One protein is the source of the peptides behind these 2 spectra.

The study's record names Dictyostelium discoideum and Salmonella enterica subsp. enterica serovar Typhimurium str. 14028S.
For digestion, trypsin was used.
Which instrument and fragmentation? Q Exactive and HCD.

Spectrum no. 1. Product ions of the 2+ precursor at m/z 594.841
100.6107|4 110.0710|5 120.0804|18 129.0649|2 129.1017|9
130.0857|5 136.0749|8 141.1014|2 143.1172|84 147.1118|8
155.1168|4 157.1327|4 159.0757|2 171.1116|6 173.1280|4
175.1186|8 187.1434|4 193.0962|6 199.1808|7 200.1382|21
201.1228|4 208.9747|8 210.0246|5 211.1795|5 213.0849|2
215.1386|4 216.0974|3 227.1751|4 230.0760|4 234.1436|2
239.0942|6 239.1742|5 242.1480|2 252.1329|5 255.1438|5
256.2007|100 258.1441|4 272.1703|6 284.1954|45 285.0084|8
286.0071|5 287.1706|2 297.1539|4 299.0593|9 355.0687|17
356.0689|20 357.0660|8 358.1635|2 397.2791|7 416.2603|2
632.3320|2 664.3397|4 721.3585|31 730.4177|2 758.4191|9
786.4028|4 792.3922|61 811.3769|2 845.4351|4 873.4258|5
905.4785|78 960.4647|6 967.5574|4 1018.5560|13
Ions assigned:
175.1186 → y1 +R
272.1703 → y2 +P
297.1539 → y5^2 +SAY
664.3397 → y6 +A
721.3585 → y7 +G
792.3922 → y8 +A
905.4785 → y9 +I
1018.5560 → y10 +L
171.1116 → b1 +[+57.0215]-L
284.1954 → b2 +L
397.2791 → b3 +I
255.1438 → y2-NH3
143.1172 → a1
256.2007 → a2
129.0649 → int AG
159.0757 → int AS
199.1808 → int LI-CO
216.0974 → int GAS
227.1751 → int LI
242.1480 → int IAG
136.0749 → imm(Y)
Interpretation: [+57.0215]-LLIAGASAYPR
Reliability: highly likely

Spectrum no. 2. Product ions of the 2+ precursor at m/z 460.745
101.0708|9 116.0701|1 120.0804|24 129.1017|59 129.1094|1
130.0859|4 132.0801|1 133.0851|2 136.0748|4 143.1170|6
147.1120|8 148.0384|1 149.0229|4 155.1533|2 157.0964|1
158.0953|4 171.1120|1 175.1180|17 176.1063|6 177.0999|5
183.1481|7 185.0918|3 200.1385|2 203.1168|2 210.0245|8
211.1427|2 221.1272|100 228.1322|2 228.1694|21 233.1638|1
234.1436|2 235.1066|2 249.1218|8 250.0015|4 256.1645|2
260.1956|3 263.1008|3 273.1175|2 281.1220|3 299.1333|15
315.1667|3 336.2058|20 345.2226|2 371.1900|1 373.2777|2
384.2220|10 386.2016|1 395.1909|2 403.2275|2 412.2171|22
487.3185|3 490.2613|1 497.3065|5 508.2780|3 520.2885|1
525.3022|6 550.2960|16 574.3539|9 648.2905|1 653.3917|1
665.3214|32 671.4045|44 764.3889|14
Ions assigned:
175.1180 → y1 +R
403.2275 → y3 +LD
550.2960 → y4 +F
665.3214 → y5 +D
764.3889 → y6 +V
157.0964 → b1 +[+57.0215]-V
256.1645 → b2 +V
371.1900 → b3 +D
273.1175 → y2-NH3
386.2016 → y3-NH3
648.2905 → y5-NH3
129.1017 → a1
228.1694 → a2
120.0804 → imm(F)
Interpretation: [+57.0215]-VVDFLDR
Reliability: highly likely

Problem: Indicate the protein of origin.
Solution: Serine hydroxymethyltransferase 2 (shmt2, Q54EW1, Dictyostelium discoideum).

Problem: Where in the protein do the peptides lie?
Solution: LLIAGASAYPR (204-214), VVDFLDR (426-432).

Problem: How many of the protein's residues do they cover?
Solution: 4% of the sequence (18 out of 481 residues).